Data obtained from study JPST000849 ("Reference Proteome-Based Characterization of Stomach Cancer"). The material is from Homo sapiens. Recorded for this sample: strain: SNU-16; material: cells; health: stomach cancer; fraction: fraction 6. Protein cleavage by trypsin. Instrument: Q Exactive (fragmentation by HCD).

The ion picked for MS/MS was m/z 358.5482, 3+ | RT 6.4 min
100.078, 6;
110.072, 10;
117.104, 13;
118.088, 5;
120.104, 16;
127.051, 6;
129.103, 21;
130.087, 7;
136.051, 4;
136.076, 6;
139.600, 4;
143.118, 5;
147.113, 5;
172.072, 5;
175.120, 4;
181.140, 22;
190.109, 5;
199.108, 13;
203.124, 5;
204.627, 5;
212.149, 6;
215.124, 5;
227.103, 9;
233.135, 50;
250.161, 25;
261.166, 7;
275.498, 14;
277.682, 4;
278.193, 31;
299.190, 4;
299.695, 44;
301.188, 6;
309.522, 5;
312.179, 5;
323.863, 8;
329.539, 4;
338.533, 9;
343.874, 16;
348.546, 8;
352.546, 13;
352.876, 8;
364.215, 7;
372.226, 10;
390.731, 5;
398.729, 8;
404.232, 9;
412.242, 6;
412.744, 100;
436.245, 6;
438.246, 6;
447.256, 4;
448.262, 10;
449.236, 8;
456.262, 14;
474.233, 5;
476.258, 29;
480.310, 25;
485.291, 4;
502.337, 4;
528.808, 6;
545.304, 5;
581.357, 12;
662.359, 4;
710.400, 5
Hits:
  R[+6.0201]SPSPAPPPR[+6.0201] - medium
Measured neutral mass: 1072.623 Da
Peak identities: 181.140: y1, 278.193: y2, 139.600: y2++, 364.215: y7++, 412.744: y8++, 275.498: y8+++, 456.262: y9++, 250.161: b2, 398.729: b8++, 447.256: b9++, 261.166: y2-NH3, 710.400: y7-NH3, 404.232: y8-NH3++, 233.135: b2-NH3, 438.246: b9-H2O++, 352.546: parent-H2O+++, 352.876: parent-NH3+++